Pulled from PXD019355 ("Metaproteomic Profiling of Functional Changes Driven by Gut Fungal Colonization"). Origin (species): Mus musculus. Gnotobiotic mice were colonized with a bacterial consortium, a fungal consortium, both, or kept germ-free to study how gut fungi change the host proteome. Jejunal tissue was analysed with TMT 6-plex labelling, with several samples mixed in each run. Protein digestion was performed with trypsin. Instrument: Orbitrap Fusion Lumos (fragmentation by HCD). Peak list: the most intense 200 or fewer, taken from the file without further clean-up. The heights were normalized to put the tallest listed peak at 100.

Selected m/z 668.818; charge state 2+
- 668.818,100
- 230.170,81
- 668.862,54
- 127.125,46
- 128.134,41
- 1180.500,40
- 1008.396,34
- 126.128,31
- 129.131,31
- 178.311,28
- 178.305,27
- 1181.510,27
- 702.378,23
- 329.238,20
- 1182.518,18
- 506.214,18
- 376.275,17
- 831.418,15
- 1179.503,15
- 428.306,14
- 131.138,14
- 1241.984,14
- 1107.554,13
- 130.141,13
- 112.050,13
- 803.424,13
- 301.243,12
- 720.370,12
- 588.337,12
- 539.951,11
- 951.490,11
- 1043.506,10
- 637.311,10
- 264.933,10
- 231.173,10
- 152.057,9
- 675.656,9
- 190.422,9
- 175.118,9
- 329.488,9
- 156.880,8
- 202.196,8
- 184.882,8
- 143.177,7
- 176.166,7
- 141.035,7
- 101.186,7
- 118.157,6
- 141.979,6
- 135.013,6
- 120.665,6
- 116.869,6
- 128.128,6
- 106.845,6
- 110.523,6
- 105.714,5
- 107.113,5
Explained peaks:
- 668.82: precursor++
- 230.17: whole tag
- 127.13: reporter ion
- 128.13: reporter ion
- 1008.40: y8+
- 126.13: reporter ion
- 129.13: reporter ion
- 702.38: b4+
- 329.24: b1+
- 506.21: y4+
- 831.42: b5+
- 428.31: b2+
- 131.14: reporter ion
- 130.14: reporter ion
- 803.42: a5+
- 301.24: a1+
- 588.34: b3+
- 231.17: whole tag isotope
- 175.12: y1+
- 128.13: reporter ion
Candidates:
- (+229.16)-VVC(+57.02)NEC(+57.02)GNR, probability 0.99
PTMs: a TMT 6/10/11-plex tag on the N-terminus, carbamidomethylation on C3 and carbamidomethylation on C6; Elemental formula: C49[13C]4H90N17[15N]O18S2; Calculated mass: 1335.6226 Da; Explained intensity: 54%; Precursor neutral mass: 1335.621 Da; Termini: one end was not made by the enzyme